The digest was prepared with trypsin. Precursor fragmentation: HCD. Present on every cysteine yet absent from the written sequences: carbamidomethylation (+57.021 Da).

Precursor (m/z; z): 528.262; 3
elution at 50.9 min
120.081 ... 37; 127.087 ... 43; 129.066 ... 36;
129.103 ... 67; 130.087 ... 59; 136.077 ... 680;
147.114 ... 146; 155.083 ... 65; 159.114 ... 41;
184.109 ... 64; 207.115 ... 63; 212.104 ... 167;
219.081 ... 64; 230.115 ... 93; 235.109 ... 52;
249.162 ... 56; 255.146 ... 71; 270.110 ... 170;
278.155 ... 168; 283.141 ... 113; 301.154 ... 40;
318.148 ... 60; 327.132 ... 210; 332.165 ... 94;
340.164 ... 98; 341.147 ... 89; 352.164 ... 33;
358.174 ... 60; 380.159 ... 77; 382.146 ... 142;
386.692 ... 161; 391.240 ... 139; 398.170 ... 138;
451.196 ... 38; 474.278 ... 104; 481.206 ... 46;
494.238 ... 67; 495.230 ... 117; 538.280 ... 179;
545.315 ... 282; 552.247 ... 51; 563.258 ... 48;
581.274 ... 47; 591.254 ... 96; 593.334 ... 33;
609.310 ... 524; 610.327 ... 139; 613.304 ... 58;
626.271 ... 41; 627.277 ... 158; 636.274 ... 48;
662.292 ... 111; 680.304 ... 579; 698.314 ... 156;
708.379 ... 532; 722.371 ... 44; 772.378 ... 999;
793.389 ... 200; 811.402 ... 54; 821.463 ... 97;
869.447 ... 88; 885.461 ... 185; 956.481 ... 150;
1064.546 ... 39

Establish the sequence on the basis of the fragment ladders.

The precursor m/z of 528.262 at charge 3+ translates to a neutral mass of 1581.764 Da.

Reading from the C-terminal end, the y series starts at water plus a proton (19.018):
y1 147.114: +128.096 = K
y2 278.155: +131.041 = M
y3 391.240: +113.085 = L/I
y4 538.280: +147.040 = M(+15.99)
y5 609.310: +71.030 = A
y6 772.378: +163.068 = Y
y7 885.461: +113.083 = L/I
Delta (MH+ - last y): 697.31 = an open gap

b-ion series, N-terminus onward, starting at 1.007 (a proton):
b ion 129.066: +128.059 = a gap, perhaps Q, or A + G
b ion 230.115: +101.049 = T
b ion 301.154: +71.039 = A
b ion 358.174: +57.020 = G
b ion 627.277: +269.103 = an open gap
b ion 698.314: +71.037 = A
b ion 811.402: +113.088 = L/I

The steps fix (128.059 Da)TAG(269.103 Da)ALYAM(+15.99)LMK, where a mass stands for residues that they leave open. Any L could be I.

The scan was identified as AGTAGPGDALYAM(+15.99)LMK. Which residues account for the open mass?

AG weighs 128.059, for the gap of 128.059.
PGD weighs 269.101, for the gap of 269.103.
Calculated mass 1581.753 Da; observed 1581.764 Da.

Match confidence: 0.99
Labelled peaks: y1 +K 147.114, y2 +M 278.155, y3 +L 391.240, y4 +M(+15.99) 538.280, y5 +A 609.310, y6 +Y 772.378, y6^2 386.692, y7 +L 885.461, y11^2 613.304, b2 +AG 129.066, b3 +T 230.115, b4 +A 301.154, b5 +G 358.174, b8 +PGD 627.277, b9 +A 698.314, b10 +L 811.402, y1-H2O 129.103, y1-NH3 130.087, y4-CH4SO 474.278, y5-CH4SO 545.315, y6-CH4SO 708.379, y7-CH4SO 821.463, y10-CH4SO 1064.546, b3-H2O 212.104, b4-H2O 283.141, b5-H2O 340.164, b7-H2O 494.238, b9-H2O 680.304, b10-H2O 793.389, internal GP-CO 127.087, internal GP 155.083, internal YA-CO 207.115, internal AM(+15.99) 219.081, internal YA 235.109, internal PGD 270.110, internal GPGD 327.132, internal AM(+15.99)L 332.165, internal PGDA 341.147, internal YAM(+15.99) 382.146, internal LYAM(+15.99) 495.230, imm(Y) 136.077